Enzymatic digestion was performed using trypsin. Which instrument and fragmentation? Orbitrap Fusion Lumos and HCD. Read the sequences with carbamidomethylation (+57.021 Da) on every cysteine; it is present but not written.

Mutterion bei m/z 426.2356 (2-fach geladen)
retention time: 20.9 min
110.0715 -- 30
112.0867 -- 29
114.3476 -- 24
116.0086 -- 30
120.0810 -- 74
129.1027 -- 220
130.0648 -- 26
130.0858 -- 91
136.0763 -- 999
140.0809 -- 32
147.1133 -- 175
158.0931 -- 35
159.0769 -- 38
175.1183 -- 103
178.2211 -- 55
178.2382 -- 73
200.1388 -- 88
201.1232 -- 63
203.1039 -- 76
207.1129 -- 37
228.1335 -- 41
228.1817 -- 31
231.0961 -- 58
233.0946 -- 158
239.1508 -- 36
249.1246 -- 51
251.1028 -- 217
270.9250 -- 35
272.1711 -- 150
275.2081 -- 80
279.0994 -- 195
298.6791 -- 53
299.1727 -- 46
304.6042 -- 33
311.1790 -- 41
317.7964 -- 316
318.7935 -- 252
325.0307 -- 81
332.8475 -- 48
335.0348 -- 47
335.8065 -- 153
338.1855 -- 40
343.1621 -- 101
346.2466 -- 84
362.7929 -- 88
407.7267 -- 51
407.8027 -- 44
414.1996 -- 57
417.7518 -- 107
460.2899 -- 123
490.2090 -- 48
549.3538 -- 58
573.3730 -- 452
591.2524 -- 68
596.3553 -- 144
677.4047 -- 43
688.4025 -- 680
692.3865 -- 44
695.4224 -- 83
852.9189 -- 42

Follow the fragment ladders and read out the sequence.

The precursor ion at m/z 426.2356 carries charge 2+, so its neutral mass is 850.457 Da.

Here is the y series, read from the C-terminus and starting from water plus a proton (19.018):
y1 147.1133: +128.0955 = K
y2 275.2081: +128.0948 = K
y3 346.2466: +71.0385 = A
y4 460.2899: +114.0433 = N
y5 573.3730: +113.0831 = L/I
y6 688.4025: +115.0295 = D
Going from the last y ion to the whole peptide (MH+): 163.06 = Y

The peptide YDLNAKK is the match, with a theoretical mass of 850.455 Da. The mass differences alone cannot distinguish L from I.

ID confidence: 99%
Peak assignments:
| m/z | ion |
|---|---|
| 147.1133 | y1 |
| 275.2081 | y2 |
| 346.2466 | y3 |
| 460.2899 | y4 |
| 573.3730 | y5 |
| 688.4025 | y6 |
| 279.0994 | b2 |
| 129.1027 | y1-H2O |
| 130.0858 | y1-NH3 |
| 251.1028 | a2 |
| 200.1388 | AK internal |
| 228.1335 | LN internal |
| 299.1727 | LNA internal |
| 343.1621 | DLN internal |
| 414.1996 | DLNA internal |
| 136.0763 | Imm-Y |